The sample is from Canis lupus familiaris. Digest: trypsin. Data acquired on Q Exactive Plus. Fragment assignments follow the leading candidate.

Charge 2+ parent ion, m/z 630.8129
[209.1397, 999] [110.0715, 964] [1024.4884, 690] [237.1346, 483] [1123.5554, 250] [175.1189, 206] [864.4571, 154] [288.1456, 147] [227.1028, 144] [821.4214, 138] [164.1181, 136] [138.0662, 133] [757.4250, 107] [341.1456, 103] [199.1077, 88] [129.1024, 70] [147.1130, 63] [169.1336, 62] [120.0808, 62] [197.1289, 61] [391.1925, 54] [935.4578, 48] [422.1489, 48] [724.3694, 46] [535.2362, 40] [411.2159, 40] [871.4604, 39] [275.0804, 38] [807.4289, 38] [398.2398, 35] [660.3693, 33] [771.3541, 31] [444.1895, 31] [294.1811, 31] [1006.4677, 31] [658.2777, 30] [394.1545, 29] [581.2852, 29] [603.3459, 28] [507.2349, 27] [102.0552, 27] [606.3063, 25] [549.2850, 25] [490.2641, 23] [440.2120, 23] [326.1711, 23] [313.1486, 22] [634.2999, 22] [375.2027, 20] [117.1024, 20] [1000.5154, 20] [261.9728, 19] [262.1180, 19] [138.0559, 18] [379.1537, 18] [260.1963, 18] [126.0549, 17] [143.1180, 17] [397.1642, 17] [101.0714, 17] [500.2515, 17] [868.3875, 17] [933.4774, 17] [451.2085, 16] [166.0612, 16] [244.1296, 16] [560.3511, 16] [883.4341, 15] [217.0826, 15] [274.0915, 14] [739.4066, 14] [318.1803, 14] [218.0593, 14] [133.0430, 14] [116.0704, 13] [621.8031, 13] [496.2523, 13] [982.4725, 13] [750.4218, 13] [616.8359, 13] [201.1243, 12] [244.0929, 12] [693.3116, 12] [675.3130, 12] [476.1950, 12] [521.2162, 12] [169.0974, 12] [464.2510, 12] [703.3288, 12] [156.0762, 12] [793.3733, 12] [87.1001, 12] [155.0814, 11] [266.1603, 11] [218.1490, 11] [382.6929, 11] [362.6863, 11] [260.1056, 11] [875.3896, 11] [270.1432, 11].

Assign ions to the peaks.
imm E 102.0552
imm H 110.0715
imm F 120.0808
imm C(cam) 133.0430
y1+ 175.1189
a2+ 209.1397
int(SE) 217.0826
int(C[Carbamidomethyl]G) 218.0593
b2+ 237.1346
int(VC[Carbamidomethyl]) 260.1056
int(GGF) 262.1180
int(C[Carbamidomethyl]GG) 275.0804
int(GFL) 318.1803
int(GGFL) 375.2027
b3-H2O+ 379.1537
y3+ 391.1925
b3+ 397.1642
int(C[Carbamidomethyl]GGF) 422.1489
y4+ 490.2641
y5+ 603.3459
prec-H2O++ 621.8031
b6+ 658.2777
y6+ 750.4218
b7+ 771.3541
y7+ 807.4289
y8+ 864.4571
y9-H2O+ 1006.4677
y9+ 1024.4884
y10+ 1123.5554

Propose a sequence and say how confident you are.
1) HVC[Carbamidomethyl]GGFLVSER (confident, 99%)
Looks chimeric with: VPENPPSM[Oxidation]VFK (2+, m/z 630.82): y1+ 147.1130, b2+ 197.1289, y2+ 294.1811, b3+ 326.1711, b4+ 440.2120, y6+ 724.3694, y7+ 821.4214, b8+ 868.3875